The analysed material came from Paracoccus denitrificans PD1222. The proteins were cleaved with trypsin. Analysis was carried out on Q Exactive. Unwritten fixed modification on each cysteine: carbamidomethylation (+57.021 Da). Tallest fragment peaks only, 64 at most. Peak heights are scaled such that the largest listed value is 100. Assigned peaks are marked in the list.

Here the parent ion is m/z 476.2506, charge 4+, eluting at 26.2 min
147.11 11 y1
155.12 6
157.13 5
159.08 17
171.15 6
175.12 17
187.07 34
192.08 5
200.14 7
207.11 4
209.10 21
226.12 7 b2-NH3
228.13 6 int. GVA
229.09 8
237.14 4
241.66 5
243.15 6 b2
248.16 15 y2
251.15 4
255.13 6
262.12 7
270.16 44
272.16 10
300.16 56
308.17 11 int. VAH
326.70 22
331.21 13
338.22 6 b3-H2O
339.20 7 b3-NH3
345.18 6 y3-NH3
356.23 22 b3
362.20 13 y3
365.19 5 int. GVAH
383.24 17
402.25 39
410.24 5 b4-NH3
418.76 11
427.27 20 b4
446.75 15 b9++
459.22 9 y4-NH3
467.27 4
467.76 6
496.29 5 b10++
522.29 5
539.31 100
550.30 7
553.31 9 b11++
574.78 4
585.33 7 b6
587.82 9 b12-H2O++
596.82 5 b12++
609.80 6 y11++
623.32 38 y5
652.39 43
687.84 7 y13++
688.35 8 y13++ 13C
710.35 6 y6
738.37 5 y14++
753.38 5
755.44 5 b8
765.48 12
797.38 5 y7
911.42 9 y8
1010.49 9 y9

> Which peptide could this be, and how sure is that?
KNIATGVAHVNSSFNNTK (high, 99%)
Probable second peptide in the scan: DALIHAGVR, charge 2, m/z 476.27; its peaks: 175.12 y1; 187.07 b2; 300.16 b3; 331.21 y3; 402.25 y4; 539.31 y5; 550.30 b5; 652.39 y6; 765.48 y7